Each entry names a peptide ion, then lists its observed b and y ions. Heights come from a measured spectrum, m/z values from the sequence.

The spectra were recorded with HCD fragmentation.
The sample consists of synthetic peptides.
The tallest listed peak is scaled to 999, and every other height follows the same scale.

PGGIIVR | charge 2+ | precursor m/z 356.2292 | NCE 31
155.081=112 = b2
175.119=91 = y1
212.103=85 = b3
250.681=10 = y4^2+
274.187=35 = y2
325.187=32 = b4
387.271=111 = y3
438.271=32 = b5
500.355=32 = y4
557.377=245 = y5
614.398=999 = y6

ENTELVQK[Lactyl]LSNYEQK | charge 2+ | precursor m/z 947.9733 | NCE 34
147.113=951 = y1
244.093=696 = b2
275.171=390 = y2
345.140=999 = b3
404.214=281 = y3
474.183=233 = b4
541.280=266 = y8^2+
567.277=521 = y4
587.267=242 = b5
681.320=415 = y5
768.352=959 = y6
881.436=592 = y7
1081.552=530 = y8
1209.611=494 = y9

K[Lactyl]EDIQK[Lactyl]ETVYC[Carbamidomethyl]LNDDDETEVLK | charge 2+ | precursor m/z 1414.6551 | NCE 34
147.113=98 = y1
260.197=137 = y2
330.166=639 = b2
359.265=109 = y3
445.193=999 = b3
488.308=76 = y4
558.277=219 = b4
589.356=145 = y5
686.336=140 = b5
718.398=126 = y6
833.425=117 = y7
886.452=83 = b6
948.452=111 = y8
1015.494=41 = b7
1063.479=83 = y9
1177.522=100 = y10
1290.606=50 = y11

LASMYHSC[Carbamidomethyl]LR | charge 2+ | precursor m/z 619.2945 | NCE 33
175.119=576 = y1
185.128=316 = b2
272.160=402 = b3
418.198=228 = y6^2+
527.234=688 = y8^2+
535.266=879 = y4
562.752=432 = y9^2+
672.325=999 = y5
835.388=544 = y6
966.428=271 = y7
1053.460=342 = y8

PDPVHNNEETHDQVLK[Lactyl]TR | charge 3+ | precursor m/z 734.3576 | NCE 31
175.119=621 = y1
213.087=543 = b2
276.167=123 = y2
295.187=14 = y4^2+
310.140=240 = b3
387.680=57 = b7^2+
409.208=262 = b4
452.201=185 = b8^2+
476.283=248 = y3
534.793=353 = y8^2+
546.267=304 = b5
585.317=380 = y9^2+
589.367=349 = y4
649.839=115 = y10^2+
660.310=233 = b6
688.435=119 = y5
714.360=85 = y11^2+
771.381=15 = y12^2+
816.494=269 = y6
828.403=386 = y13^2+
896.932=999 = y14^2+
903.396=152 = b8
931.521=597 = y7
946.466=45 = y15^2+
994.993=174 = y16^2+
1032.438=80 = b9
1052.506=12 = y17^2+
1068.580=47 = y8
1133.486=228 = b10
1169.627=44 = y9
1298.670=44 = y10
1385.572=18 = b12

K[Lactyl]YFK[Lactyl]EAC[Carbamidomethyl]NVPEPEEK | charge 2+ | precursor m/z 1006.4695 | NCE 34
147.113=50 = y1
276.155=201 = y2
364.187=281 = b2
502.251=999 = y4
511.255=373 = b3
631.293=32 = y5
728.346=851 = y6
827.415=69 = y7
941.457=67 = y8

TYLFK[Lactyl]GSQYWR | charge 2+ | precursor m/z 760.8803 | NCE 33
175.119=120 = y1
265.118=687 = b2
361.198=89 = y2
378.202=192 = b3
498.749=55 = y7^2+
499.253=8 = b8^2+
524.262=80 = y3
525.271=31 = b4
572.283=40 = y8^2+
652.320=51 = y4
725.387=8 = b5
739.352=122 = y5
796.374=999 = y6
996.490=659 = y7
997.499=259 = b8
1143.558=719 = y8
1256.642=415 = y9
1419.706=10 = y10

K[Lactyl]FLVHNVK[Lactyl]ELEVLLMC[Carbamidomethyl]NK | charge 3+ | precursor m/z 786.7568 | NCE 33
147.113=151 = y1
261.156=270 = y2
276.617=35 = y4^2+
348.192=262 = b2
406.227=135 = b6^2+
455.761=39 = b7^2+
461.276=189 = b3
555.819=547 = b8^2+
560.344=72 = b4
620.340=999 = b9^2+
676.882=186 = b10^2+
697.403=169 = b5
741.404=282 = b11^2+
811.446=354 = b6
899.963=37 = y14^2+
910.515=848 = b7
1110.631=330 = b8
1239.673=567 = b9
1352.757=88 = b10
1481.800=152 = b11
1580.868=47 = b12